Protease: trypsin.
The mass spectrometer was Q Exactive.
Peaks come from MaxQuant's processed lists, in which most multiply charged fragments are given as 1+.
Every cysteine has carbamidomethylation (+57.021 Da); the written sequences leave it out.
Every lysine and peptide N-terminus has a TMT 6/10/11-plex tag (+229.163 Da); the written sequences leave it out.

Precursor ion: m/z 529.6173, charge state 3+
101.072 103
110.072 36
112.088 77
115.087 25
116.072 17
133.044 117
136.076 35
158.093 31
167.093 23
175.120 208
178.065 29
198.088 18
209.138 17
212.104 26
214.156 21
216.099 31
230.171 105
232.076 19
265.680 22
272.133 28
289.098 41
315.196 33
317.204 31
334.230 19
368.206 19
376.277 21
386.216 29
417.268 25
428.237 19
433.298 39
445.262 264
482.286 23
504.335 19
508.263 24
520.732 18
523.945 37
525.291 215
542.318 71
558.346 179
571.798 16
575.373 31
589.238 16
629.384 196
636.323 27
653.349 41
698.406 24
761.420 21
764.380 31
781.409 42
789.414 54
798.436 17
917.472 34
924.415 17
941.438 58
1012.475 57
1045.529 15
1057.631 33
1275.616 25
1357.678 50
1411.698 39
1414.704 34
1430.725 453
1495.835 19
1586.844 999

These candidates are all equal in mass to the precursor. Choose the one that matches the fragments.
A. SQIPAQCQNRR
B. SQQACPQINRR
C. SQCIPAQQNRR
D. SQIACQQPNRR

Candidate D: SQIACQQPNRR. b and y ions with a match: 5 for A, 5 for B, 4 for C and 11 for D.

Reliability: firm, 99%
Fragment annotation: 1586.844 p, 445.262 b2, 525.291 y4-NH3, 175.120 y1, 629.384 b4, 558.346 b3, 133.044 imm. C(cam), 230.171 cleaved tag, 101.072 imm. Q, 112.088 imm. R-NH3, 542.318 y4, 941.438 y7-NH3, 1012.475 y8-NH3, 789.414 b5, 781.409 y6-NH3, 653.349 y5-NH3, 523.945 p-NH3³⁺, 917.472 b6, 317.204 b1, 158.093 y1-NH3, 417.268 a2, 761.420 a5, 368.206 internal PNR, 428.237 b2-NH3, 798.436 y6, 571.798 y9²⁺, 1045.529 b7